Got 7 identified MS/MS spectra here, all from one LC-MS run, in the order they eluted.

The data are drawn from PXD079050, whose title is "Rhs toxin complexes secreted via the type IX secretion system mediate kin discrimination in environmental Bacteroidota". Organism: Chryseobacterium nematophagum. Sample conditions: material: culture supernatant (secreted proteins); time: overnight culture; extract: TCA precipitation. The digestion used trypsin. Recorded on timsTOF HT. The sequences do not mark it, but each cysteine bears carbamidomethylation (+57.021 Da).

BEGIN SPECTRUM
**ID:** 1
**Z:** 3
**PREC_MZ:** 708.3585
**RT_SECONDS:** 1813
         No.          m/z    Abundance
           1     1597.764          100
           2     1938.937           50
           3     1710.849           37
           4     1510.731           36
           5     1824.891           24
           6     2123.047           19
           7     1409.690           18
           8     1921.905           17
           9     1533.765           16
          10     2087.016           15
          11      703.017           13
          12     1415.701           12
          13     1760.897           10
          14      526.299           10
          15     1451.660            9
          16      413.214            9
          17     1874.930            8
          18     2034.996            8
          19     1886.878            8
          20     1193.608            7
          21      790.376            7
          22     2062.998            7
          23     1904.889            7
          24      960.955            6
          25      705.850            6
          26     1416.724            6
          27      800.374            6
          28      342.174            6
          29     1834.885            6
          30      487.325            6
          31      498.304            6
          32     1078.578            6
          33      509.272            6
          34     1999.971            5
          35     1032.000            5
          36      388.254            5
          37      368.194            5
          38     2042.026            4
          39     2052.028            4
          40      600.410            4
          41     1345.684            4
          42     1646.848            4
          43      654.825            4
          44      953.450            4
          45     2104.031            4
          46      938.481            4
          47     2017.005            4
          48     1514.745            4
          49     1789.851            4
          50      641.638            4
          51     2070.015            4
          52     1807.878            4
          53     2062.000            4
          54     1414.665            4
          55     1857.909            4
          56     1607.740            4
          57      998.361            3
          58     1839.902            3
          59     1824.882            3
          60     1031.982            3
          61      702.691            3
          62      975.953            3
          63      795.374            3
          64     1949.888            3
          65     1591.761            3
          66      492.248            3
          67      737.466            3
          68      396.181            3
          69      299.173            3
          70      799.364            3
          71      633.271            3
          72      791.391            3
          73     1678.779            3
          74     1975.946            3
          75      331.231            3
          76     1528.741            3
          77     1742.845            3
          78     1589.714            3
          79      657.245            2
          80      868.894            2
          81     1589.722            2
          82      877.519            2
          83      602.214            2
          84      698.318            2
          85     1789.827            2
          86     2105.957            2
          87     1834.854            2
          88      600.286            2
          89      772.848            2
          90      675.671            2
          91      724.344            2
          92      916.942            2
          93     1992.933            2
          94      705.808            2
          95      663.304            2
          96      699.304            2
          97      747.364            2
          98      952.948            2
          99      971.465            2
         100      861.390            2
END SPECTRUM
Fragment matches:
ion	m/z
y3 +LAK	331.231
y4 +G	388.254
y5 +V	487.325
y6 +I	600.410
y7 +H	737.466
y10 +HGM[Oxidation]	1078.578
y11 +D	1193.608
y12++ +D	654.825
y13 +T	1409.690
y14 +T	1510.731
y15 +S	1597.764
y16 +L	1710.849
y17 +N	1824.891
y18 +N	1938.937
y19 +L	2052.028
b3 +ALN	299.173
b4 +N	413.214
b5 +L	526.299
b18++	953.450
y13-CH4SO	1345.684
y14-NH3++	747.364
y15-CH4SO	1533.765
y15-H2O++	790.376
y16-CH4SO	1646.848
y17-CH4SO	1760.897
y17-NH3	1807.878
y18-CH4SO	1874.930
y18-NH3	1921.905
y18-H2O++	960.955
y19-NH3	2034.996
b5-NH3	509.272
a5	498.304
parent	2123.047
Putative peptide: ALNNLSTTDDHGM[Oxidation]HIVGLAK, confident
Modified residues: oxidation on M13

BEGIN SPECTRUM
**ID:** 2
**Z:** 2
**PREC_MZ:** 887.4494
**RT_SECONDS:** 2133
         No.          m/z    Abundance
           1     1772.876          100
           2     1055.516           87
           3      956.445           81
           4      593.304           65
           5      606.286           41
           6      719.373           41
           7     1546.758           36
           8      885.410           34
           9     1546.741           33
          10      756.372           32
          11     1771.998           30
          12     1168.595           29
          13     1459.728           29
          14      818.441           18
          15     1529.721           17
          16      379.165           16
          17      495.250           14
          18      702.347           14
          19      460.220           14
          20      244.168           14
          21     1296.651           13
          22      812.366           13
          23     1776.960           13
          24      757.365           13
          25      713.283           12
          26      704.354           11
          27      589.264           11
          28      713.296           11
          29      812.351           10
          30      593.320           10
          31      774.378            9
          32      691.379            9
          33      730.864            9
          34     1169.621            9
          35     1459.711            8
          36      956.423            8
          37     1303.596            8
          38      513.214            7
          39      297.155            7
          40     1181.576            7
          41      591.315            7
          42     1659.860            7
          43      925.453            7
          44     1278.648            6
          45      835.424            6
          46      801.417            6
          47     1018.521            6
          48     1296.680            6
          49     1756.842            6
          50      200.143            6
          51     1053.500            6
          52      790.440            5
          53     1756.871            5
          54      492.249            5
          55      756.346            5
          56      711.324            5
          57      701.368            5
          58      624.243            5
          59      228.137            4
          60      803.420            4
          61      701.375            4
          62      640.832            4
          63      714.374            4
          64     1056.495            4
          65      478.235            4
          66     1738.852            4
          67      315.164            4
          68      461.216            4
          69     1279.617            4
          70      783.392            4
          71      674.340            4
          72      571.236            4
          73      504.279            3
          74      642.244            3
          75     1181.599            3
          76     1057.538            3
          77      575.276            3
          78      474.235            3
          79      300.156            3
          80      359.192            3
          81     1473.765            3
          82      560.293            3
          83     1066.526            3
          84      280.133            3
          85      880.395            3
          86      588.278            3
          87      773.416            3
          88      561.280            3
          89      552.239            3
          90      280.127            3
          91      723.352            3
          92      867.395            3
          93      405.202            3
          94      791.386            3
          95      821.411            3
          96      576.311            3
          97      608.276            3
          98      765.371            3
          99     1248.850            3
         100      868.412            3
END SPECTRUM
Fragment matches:
ion	m/z
y2 +PK	244.168
y3 +D	359.192
y5 +PH	593.304
y6 +Y	756.372
y7 +E	885.410
y8 +A	956.445
y9 +V	1055.516
y10 +I	1168.595
y11 +Q	1296.651
y12 +Y	1459.728
y13 +S	1546.758
y14 +I	1659.860
b2 +NI	228.137
b3 +S	315.164
b4 +Y	478.235
b5 +Q	606.286
b6 +I	719.373
b7 +V	818.441
b9 +AE	1018.521
b10 +Y	1181.576
b11 +P	1278.648
y7-H2O	867.395
y11-NH3	1279.617
y13-NH3	1529.721
y13-NH3++	765.371
y14-H2O++	821.411
b3-H2O	297.155
b4-H2O	460.220
b5-H2O	588.278
b5-NH3	589.264
b6-H2O	701.368
b6-NH3	702.347
b7-NH3	801.417
b13-NH3++	757.365
a2	200.143
a6	691.379
a7	790.440
int. VAE	300.156
int. ISYQ	492.249
int. YQIV	504.279
Putative peptide: NISYQIVAEYPHDPK, confident
Modified residues: none

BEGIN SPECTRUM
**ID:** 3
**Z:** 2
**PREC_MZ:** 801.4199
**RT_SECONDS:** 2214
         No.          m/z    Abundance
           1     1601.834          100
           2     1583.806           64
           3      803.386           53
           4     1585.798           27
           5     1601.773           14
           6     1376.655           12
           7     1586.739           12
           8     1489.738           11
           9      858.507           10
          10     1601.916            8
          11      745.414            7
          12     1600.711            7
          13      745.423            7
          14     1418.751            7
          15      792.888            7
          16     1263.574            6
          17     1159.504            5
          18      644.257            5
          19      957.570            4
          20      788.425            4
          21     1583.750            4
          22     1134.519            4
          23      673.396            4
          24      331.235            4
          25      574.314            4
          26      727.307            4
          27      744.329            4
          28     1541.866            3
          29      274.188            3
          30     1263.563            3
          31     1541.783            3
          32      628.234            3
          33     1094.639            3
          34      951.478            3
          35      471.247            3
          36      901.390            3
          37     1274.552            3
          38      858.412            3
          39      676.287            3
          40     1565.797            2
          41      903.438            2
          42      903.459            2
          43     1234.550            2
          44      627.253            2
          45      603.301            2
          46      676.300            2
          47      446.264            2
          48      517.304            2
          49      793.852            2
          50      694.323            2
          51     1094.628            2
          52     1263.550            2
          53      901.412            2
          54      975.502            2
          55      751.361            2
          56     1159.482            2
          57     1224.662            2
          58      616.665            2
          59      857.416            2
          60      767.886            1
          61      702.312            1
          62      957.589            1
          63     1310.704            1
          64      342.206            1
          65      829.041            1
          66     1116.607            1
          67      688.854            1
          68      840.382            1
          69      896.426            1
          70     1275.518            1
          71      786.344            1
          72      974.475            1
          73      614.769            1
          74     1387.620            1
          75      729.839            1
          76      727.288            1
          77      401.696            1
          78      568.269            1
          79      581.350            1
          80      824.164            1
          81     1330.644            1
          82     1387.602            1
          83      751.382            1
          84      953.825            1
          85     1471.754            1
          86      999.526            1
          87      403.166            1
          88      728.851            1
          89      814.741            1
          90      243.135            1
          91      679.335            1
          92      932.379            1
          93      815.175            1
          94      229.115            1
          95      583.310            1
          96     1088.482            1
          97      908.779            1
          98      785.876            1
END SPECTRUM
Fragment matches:
ion	m/z
y2 +VR	274.188
y7	745.423
y8 +L	858.507
y9 +V	957.570
y10 +H	1094.628
y12 +SE	1310.704
b6	744.329
b7 +L	857.416
b5-H2O	627.253
b5-NH3	628.234
b6-NH3	727.307
b7-NH3	840.382
b8-H2O	896.426
parent	1601.834
Putative peptide: QYSEHVLGIVSDVR, probable
Modified residues: none

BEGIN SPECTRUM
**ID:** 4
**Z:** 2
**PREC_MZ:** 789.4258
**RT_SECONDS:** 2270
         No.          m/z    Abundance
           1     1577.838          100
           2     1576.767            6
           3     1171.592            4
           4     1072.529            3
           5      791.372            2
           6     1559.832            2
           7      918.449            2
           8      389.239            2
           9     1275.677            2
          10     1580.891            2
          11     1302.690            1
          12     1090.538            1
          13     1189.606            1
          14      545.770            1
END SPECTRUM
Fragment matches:
ion	m/z
y3 +IEK	389.239
b8	918.449
b10 +AT	1090.538
b10++	545.770
b11 +V	1189.606
b12 +I	1302.690
b10-H2O	1072.529
b11-H2O	1171.592
parent	1577.838
Putative peptide: FTRPDVMAATVIEK, probable
Modified residues: none

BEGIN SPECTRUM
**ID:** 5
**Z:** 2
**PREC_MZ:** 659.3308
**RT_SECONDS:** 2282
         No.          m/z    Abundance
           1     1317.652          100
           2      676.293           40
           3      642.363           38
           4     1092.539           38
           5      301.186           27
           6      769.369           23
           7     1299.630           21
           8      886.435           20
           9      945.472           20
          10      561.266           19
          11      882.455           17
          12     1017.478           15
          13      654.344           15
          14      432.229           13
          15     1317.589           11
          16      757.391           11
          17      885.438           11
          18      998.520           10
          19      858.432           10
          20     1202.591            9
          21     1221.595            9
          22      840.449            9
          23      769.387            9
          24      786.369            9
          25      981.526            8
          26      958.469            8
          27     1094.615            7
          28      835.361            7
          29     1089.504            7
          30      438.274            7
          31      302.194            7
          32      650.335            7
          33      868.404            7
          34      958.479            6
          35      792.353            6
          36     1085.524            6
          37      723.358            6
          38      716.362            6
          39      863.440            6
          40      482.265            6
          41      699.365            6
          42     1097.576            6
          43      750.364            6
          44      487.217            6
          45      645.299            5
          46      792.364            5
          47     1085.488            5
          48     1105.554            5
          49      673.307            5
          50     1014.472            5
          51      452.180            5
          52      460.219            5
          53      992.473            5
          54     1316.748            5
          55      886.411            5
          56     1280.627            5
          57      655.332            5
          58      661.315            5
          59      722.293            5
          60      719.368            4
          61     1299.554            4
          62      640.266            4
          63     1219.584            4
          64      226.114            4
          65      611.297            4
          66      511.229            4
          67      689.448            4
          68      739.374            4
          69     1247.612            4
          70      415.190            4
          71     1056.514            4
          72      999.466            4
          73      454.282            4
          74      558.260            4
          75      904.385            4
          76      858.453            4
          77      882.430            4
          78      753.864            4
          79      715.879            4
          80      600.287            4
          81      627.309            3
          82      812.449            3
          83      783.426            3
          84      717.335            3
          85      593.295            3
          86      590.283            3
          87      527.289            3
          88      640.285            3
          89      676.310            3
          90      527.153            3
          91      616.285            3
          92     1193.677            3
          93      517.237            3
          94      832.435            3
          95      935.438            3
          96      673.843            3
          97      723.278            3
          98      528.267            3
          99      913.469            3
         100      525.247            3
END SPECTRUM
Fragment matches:
ion	m/z
y5	561.266
y6 +D	676.293
b4	432.229
b6 +PL	642.363
b7 +D	757.391
b8 +E	886.435
b7-H2O	739.374
parent	1317.652
Putative peptide: FGNLPLDENGNK, probable
Modified residues: none

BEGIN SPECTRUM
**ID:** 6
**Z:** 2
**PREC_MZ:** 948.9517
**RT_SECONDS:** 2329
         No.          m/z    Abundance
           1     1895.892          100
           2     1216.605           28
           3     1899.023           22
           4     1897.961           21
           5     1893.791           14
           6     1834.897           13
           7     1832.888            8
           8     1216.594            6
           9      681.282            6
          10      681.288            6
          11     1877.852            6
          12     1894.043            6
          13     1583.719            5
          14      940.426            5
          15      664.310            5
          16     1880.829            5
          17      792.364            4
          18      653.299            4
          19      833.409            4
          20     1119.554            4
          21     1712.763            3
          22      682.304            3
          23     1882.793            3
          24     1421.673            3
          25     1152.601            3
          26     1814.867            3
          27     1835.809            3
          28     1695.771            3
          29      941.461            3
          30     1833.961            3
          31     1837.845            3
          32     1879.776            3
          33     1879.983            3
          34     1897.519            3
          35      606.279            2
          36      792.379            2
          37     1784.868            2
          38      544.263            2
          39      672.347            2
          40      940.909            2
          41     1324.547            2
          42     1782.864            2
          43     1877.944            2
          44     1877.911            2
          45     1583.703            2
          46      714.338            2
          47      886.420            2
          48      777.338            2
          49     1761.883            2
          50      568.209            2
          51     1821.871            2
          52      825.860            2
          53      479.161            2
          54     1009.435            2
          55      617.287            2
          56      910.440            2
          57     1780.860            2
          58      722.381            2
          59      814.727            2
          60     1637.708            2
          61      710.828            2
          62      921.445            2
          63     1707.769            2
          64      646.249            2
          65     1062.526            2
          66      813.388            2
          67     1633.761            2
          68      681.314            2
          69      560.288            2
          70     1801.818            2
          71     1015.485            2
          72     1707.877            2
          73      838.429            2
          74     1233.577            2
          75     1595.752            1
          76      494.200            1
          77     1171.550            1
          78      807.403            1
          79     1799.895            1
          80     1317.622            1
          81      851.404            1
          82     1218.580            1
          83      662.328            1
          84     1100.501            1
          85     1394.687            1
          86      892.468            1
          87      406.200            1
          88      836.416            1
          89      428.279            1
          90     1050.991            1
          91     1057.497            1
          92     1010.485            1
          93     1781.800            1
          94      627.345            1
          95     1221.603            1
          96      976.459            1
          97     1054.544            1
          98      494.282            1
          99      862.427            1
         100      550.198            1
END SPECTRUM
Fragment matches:
ion	m/z
y4	494.200
y6 +GI	664.310
y9 +SGL	921.445
y11 +PT	1119.554
y11++	560.288
y12 +P	1216.594
y14++ +GM[Oxidation]	710.828
y15 +Y	1583.719
y15++	792.364
y16 +E	1712.763
b6	681.288
b9 +PPT	976.459
b12 +SGL	1233.577
y12-CH4SO	1152.601
a6	653.299
parent-NH3++	940.426
Putative peptide: ALEYGM[Oxidation]PPTSGLGIGM[Oxidation]DR, probable
Modified residues: oxidation on M6 and oxidation on M16

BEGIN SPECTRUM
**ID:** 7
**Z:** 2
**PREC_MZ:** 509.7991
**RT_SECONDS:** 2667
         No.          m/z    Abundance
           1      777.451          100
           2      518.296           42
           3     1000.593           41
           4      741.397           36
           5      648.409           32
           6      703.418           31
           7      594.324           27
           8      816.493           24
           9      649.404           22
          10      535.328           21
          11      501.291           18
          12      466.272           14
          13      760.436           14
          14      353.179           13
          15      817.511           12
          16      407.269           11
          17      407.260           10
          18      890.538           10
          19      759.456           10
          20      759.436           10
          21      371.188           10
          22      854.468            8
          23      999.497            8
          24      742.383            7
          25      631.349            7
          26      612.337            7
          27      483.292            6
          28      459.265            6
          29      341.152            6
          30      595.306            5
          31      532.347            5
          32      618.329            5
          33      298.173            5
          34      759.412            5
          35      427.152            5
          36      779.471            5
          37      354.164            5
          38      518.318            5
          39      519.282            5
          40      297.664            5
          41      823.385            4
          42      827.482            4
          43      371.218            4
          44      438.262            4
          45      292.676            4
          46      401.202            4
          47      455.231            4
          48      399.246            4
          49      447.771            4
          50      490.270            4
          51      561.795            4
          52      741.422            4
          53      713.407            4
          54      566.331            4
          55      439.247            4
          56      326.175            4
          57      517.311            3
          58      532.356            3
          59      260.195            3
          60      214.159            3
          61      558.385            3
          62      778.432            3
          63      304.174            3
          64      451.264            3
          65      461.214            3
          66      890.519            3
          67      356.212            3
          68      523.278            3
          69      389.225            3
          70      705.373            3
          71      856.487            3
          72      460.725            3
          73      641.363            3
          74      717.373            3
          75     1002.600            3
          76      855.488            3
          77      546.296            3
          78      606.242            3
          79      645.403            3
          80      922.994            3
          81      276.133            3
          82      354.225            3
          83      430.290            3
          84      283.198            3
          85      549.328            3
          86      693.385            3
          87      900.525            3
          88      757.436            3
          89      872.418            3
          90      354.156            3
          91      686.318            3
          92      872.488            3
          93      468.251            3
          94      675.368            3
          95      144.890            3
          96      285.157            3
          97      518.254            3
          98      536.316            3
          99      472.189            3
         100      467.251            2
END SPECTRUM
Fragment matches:
ion	m/z
y2 +LK	260.195
y3 +F	407.269
y4 +Q	535.328
y5 +L	648.409
y6 +E	777.451
y6++	389.225
y7 +I	890.538
b3 +QIE	371.188
b5 +LQ	612.337
b6 +F	759.412
b7 +L	872.488
y4-H2O	517.311
y4-NH3	518.296
y6-H2O	759.436
y6-NH3	760.436
b3-H2O	353.179
b3-NH3	354.164
b4-H2O	466.272
b4-NH3	467.251
b5-H2O	594.324
b5-NH3	595.306
b6-H2O	741.397
b6-NH3	742.383
b7-H2O	854.468
a2	214.159
parent-NH3++	501.291
int. QF	276.133
Putative peptide: QIELQFLK, confident
Modified residues: none